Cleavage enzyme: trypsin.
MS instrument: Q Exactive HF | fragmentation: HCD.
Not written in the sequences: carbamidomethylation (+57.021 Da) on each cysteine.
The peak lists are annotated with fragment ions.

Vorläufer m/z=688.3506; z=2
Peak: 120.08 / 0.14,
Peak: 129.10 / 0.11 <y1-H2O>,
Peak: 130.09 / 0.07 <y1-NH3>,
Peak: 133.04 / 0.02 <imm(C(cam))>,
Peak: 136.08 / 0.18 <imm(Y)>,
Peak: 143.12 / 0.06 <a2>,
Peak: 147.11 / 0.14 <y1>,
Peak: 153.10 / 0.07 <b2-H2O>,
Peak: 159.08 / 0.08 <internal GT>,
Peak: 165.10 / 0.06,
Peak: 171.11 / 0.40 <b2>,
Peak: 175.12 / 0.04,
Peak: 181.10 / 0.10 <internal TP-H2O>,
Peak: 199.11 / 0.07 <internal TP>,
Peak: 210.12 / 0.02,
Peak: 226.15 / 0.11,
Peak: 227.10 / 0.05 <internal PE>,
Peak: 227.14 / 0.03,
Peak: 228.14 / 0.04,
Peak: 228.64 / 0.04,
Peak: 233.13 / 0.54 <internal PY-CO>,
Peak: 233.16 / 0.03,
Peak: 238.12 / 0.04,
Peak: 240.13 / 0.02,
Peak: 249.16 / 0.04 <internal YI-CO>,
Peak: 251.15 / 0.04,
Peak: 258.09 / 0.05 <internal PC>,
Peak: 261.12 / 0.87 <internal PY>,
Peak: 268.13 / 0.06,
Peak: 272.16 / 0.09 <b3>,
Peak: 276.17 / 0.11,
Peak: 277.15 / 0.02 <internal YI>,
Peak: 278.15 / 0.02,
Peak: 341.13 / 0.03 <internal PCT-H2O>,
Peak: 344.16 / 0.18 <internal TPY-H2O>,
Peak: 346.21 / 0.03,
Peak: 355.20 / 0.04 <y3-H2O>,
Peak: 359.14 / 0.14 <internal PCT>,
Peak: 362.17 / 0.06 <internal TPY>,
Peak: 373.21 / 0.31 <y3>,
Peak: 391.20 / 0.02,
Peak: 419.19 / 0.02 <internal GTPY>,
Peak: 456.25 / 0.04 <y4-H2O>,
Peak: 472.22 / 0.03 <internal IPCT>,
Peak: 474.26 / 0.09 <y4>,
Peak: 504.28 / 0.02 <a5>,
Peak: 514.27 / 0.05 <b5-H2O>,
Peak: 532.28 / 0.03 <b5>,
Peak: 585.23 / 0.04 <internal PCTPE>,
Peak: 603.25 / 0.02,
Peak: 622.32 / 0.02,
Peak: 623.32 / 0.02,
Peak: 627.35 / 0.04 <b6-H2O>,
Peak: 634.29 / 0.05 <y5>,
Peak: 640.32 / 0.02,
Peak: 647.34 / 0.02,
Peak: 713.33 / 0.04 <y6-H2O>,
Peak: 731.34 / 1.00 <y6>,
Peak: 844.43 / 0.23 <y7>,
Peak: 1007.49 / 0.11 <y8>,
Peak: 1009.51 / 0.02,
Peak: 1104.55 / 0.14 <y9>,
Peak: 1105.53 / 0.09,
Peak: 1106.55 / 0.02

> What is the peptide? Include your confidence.
1. IGTPYIPCTPEK | very strong, 99%